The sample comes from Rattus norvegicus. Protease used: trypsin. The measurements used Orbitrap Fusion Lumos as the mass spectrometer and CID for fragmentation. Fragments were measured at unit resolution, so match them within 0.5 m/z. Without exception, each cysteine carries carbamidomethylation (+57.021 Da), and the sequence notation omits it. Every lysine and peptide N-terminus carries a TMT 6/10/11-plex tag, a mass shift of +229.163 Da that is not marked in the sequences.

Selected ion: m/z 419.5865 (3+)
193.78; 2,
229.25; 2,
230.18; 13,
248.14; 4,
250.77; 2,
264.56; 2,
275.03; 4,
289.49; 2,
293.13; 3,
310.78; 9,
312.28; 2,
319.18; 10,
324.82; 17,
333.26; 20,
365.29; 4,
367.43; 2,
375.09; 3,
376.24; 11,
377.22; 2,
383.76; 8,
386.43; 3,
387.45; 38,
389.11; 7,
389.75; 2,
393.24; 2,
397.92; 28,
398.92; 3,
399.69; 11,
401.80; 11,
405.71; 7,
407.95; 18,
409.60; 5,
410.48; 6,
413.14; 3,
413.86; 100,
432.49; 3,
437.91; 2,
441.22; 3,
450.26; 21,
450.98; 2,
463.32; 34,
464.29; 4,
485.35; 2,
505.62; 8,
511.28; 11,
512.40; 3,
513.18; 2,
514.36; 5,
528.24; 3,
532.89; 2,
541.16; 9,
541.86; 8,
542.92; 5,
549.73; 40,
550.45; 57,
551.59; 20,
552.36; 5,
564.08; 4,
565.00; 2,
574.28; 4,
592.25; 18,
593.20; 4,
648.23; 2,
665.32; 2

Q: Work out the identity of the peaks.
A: 413.86 (precursor-H2O+++), 463.32 (y2), 397.92 (b5++), 333.26 (b4++), 592.25 (y3), 376.24 (y1), 511.28 (b3-NH3), 464.29 (y2 isotope), 593.20 (y3 isotope), 512.40 (b3-NH3 isotope), 528.24 (b3), 665.32 (b4), 377.22 (y1 isotope)

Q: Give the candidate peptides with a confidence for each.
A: RAAHESK (98%)